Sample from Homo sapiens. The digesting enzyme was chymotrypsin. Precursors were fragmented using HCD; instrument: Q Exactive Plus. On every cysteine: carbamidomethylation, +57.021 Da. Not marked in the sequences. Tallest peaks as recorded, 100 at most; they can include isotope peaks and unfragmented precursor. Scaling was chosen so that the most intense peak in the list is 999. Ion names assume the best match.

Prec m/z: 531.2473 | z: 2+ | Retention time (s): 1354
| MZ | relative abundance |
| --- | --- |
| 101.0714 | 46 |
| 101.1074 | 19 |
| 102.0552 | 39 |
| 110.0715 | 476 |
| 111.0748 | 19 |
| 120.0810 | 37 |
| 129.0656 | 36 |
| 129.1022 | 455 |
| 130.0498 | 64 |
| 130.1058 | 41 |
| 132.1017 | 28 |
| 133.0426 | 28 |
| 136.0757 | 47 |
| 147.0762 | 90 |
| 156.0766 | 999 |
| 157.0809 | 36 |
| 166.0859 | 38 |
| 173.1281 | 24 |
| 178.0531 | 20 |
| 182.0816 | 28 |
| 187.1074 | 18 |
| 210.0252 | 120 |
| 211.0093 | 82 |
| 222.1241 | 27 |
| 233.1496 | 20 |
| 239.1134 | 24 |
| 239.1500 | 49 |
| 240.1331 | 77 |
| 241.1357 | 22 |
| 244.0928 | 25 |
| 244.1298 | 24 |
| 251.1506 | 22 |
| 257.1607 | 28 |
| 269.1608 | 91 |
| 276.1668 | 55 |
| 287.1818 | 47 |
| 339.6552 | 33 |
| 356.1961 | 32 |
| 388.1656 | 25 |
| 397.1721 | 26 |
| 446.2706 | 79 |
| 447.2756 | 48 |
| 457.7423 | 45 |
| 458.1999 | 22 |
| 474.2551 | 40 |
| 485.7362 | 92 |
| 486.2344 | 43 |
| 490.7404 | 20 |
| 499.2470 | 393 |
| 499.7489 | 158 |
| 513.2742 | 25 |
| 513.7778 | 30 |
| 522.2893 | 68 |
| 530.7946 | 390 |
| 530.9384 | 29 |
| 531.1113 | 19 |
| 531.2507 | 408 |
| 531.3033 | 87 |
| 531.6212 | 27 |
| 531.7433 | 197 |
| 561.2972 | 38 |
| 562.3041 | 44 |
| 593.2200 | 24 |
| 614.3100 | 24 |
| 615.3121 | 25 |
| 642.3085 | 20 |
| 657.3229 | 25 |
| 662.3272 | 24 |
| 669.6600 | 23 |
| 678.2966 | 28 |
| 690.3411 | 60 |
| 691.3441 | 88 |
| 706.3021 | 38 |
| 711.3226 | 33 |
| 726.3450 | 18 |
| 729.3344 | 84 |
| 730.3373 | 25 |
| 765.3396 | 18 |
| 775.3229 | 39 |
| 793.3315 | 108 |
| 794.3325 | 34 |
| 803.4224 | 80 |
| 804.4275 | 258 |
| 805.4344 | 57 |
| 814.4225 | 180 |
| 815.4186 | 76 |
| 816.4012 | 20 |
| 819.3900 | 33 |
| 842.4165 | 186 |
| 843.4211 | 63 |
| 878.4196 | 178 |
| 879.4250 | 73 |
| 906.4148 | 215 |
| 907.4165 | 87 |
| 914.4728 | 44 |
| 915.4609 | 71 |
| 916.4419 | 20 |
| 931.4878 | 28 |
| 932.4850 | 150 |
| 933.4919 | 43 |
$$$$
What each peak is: 156.08 y1, 110.07 imm(H), 531.25 prec++, 499.25 prec-CH4SO++, 906.41 b7, 842.42 b7-CH4SO, 878.42 a7, 499.75 prec-CH4SO++ M+1, 793.33 b6, 269.16 y2, 907.42 b7 M+1, 729.33 b6-CH4SO, 879.43 a7 M+1, 843.42 b7-CH4SO M+1, 775.32 b6-H2O, 102.06 imm(E), 706.30 b5, 157.08 y1 M+1, 794.33 b6 M+1, 356.20 y3, 133.04 imm(C(cam)), 397.17 b6++, 730.34 b6-CH4SO M+1, 388.17 b6-H2O++, 593.22 b4, 251.15 y2-H2O, 111.07 imm(H) M+1, 765.34 a6
Candidates:
1) M(ox)RECISIH (0.85)
2) M(ox)RECLSIH (0.15)
The I/L forms fit the peaks equally well.
Modified residues: oxidation on M1
Precursor mass error: +0.6 ppm
Explained intensity: 47%
Specificity: one end was not made by the enzyme
Stretches of unproven order: M1-C4